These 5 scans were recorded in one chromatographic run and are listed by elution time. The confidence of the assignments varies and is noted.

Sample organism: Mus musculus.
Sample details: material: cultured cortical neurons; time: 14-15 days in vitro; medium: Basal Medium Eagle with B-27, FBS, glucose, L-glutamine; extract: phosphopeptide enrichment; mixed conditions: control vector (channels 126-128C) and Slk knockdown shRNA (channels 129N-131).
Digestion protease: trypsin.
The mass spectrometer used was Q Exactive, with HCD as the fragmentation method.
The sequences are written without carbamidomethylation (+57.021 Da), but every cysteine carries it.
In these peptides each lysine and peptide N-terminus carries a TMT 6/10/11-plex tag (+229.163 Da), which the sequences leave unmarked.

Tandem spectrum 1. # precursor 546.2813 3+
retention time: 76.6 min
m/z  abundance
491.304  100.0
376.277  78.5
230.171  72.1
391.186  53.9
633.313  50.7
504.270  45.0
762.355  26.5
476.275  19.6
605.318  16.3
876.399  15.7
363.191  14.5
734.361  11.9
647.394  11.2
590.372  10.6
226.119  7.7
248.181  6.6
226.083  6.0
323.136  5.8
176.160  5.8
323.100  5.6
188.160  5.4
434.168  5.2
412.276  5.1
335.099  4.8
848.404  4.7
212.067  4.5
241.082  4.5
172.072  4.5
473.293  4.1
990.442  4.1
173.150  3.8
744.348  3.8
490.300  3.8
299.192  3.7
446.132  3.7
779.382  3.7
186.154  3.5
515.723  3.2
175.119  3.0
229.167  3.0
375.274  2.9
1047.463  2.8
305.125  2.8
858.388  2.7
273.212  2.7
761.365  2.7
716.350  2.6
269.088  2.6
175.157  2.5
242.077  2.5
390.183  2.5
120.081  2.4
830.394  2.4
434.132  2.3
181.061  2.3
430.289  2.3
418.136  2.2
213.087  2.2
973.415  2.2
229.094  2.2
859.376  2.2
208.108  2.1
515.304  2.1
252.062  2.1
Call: no peptide assigned

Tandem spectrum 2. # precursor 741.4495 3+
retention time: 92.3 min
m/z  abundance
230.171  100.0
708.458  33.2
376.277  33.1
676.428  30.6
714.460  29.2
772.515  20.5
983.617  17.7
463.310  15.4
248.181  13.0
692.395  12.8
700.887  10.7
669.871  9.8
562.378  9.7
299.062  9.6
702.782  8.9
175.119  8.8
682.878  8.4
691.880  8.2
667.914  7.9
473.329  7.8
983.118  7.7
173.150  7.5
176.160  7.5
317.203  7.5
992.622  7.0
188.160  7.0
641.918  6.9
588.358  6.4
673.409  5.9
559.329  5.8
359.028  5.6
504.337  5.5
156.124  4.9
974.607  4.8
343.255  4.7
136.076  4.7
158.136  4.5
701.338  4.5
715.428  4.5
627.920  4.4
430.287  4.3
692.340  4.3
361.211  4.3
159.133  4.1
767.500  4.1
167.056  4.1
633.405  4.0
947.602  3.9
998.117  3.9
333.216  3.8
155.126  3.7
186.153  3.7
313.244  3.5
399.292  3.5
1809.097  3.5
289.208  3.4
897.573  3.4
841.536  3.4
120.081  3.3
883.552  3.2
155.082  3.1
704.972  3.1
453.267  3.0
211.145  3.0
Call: SIERPLKS[Phospho]PLVSK selected as M+1 (99%)
Mods: phosphorylation on S8 | Molecular formula: C89[13C]12H177N21[15N]3O28P | Intensity explained: 48% | From protein: GTPase-activating Rap/Ran-GAP domain-like protein 3 (Garnl3, Q3V0G7) | Residues whose order the peaks leave open: P5-K7, P9-L10
Fragment assignments: {"whole tag": 230.17, "a1": 289.21, "b1": 317.20, "y1": 376.28, "b2": 430.29, "y2": 463.31, "b3": 559.33, "y3": 562.38, "b7-NH3²⁺": 633.41, "b7²⁺": 641.92, "b8-H3PO4²⁺": 676.43, "y9-H3PO4²⁺": 704.97, "precursor-H3PO4³⁺": 708.46, "b4": 715.43, "y5": 772.52, "y6-H3PO4": 841.54}

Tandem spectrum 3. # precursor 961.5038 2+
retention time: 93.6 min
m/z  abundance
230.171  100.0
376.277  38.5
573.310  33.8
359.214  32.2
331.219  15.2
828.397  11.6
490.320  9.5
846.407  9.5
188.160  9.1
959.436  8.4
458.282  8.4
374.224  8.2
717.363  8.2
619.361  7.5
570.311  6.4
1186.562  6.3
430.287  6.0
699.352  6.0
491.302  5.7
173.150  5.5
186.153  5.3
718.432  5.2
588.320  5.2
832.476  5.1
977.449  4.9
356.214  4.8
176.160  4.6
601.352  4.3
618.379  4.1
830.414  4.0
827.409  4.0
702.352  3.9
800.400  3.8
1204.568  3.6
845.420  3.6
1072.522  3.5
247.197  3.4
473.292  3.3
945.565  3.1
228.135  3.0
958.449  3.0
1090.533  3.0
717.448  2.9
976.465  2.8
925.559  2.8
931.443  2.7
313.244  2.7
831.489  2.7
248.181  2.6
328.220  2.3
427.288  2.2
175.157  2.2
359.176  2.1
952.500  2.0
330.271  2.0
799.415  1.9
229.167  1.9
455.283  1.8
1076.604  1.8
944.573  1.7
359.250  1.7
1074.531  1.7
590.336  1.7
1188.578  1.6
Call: EVDEQM[Oxidation]LNVQN[Deamidated]K (40%) / EVDEQM[Oxidation]LNVQNK selected as M+1 (40%) / EVDEQM[Oxidation]LNVQ[Deamidated]NK (15%)
Fragment assignments (top candidate): {"LN internal": 228.14, "whole tag": 230.17, "a1": 331.22, "b1": 359.21, "y1-NH3": 359.25, "y1": 376.28, "a2": 430.29, "b2": 458.28, "y2-H2O": 473.29, "y2": 491.30, "b3": 573.31, "y3-H2O": 601.35, "y3": 619.36, "b4": 702.35, "y4": 718.43, "b5": 830.41, "y5": 832.48, "y6": 945.57, "precursor-H2O²⁺": 952.50, "b6-H2O": 959.44, "b6": 977.45, "b7-H2O": 1072.52, "b7": 1090.53, "b8-H2O": 1186.56, "b8": 1204.57}

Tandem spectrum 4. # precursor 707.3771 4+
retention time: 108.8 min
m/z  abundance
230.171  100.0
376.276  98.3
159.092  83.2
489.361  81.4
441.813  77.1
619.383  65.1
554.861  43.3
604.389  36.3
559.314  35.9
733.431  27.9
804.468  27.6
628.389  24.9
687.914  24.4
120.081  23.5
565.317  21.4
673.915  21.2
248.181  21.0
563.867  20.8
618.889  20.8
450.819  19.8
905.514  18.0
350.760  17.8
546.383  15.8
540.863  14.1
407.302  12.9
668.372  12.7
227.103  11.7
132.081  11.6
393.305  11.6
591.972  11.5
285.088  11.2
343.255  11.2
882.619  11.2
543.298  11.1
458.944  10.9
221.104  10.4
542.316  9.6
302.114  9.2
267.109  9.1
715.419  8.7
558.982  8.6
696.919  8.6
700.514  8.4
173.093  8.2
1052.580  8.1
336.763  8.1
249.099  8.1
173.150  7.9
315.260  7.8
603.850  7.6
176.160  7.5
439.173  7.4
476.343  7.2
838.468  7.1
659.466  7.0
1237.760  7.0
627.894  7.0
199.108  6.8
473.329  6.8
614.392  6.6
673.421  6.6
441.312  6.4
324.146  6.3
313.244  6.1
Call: LKIS[Phospho]PEQHWDFTAEDLK selected as M+2 (98%)
Mods: phosphorylation on S4 | Molecular formula: C118[13C]12H202N26[15N]3O38P | Intensity explained: 60% | From protein: Dual specificity mitogen-activated protein kinase kinase 4 (Map2k4, P47809) | Residues whose order the peaks leave open: S4-E6, Q7-D10
Fragment assignments: {"imm. F": 120.08, "imm. W": 159.09, "TA internal": 173.09, "PE-CO internal": 199.11, "PE internal": 227.10, "whole tag": 230.17, "WD internal": 302.11, "a1": 315.26, "HW internal": 324.15, "b1": 343.26, "b2²⁺": 350.76, "y1": 376.28, "b3²⁺": 407.30, "HWD internal": 439.17, "b4-H3PO4²⁺": 441.81, "y2": 489.36, "b6-H3PO4²⁺": 554.86, "b6²⁺": 603.85, "y3": 604.39, "b7-H3PO4²⁺": 618.89, "b2": 700.51, "y4-H2O": 715.42, "y4": 733.43, "y5": 804.47, "b4-H3PO4": 882.62, "y6": 905.51, "y7": 1052.58}

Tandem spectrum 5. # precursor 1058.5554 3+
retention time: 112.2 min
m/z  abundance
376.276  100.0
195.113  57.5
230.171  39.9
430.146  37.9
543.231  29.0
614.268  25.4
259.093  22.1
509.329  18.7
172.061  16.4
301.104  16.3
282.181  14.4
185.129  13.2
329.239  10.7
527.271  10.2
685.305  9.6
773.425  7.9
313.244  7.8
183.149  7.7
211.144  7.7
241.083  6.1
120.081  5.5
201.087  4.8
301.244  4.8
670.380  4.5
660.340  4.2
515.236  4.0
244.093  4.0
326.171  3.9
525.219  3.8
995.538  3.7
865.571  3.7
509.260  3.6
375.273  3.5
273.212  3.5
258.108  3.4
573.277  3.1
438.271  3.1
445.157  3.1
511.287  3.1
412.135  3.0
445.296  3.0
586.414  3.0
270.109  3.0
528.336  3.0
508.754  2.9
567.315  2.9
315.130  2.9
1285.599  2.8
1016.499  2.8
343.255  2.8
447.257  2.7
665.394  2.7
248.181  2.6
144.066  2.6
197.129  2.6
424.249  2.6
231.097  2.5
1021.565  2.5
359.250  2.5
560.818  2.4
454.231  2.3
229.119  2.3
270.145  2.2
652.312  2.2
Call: AQVHLDQVITS[Phospho]PFNTAFPLDYMK (40%) / AQVHLDQVITSPFNT[Phospho]AFPLDYMK (10%) / AQVHLDQVIT[Phospho]SPFNTAFPLDYMK (10%)
The site of the modification is ambiguous.
Fragment assignments (top candidate): {"imm. F": 120.08, "whole tag": 230.17, "a1": 273.21, "PLD internal": 326.17, "y1-NH3": 359.25, "y1": 376.28, "b6²⁺": 447.26, "b7²⁺": 511.29, "b3": 528.34, "b8²⁺": 560.82, "b4": 665.39, "y3": 670.38, "y6": 995.54, "b7": 1021.57}